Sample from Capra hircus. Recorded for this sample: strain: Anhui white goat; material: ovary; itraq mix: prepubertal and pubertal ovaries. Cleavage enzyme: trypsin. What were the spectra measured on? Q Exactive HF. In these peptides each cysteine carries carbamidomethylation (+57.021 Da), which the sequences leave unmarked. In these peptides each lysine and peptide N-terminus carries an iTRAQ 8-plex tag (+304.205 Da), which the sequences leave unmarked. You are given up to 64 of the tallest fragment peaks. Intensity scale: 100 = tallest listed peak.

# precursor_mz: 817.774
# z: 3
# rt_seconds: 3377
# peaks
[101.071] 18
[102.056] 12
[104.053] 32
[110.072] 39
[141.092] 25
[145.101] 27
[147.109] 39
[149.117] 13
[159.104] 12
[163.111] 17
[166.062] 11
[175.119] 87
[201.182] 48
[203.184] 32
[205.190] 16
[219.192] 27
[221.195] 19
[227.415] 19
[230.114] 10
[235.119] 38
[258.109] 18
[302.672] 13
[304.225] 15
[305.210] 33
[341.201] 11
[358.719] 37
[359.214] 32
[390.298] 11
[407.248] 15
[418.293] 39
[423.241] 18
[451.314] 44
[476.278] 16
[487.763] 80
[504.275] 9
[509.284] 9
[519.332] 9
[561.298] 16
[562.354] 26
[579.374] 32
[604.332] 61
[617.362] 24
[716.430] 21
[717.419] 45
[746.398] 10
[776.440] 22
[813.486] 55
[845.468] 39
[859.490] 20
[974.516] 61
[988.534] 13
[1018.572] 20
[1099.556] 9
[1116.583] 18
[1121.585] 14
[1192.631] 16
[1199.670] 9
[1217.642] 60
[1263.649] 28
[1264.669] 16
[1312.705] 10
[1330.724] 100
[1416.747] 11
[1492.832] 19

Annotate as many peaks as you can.
451.314 is y1 +K | 579.374 is y2 +Q | 716.430 is y3 +H | 358.719 is y3++ | 813.486 is y4 +P | 407.248 is y4++ | 1330.724 is y9 | 988.534 is y14++ | 476.278 is b2 +GN | 604.332 is b3 +Q | 717.419 is b4 +L | 845.468 is b5 +Q | 974.516 is b6 +E | 1121.585 is b7 +F | 1192.631 is b8 +A | 1263.649 is b9 +A | 562.354 is y2-NH3 | 230.114 is QE-CO internal | 235.119 is PH internal | 258.109 is QE internal | 101.071 is imm Q | 102.056 is imm E | 104.053 is imm M | 110.072 is imm H | 305.210 is whole tag

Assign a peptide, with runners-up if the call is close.
- GNQLQEFAAMLMPHQK, 99%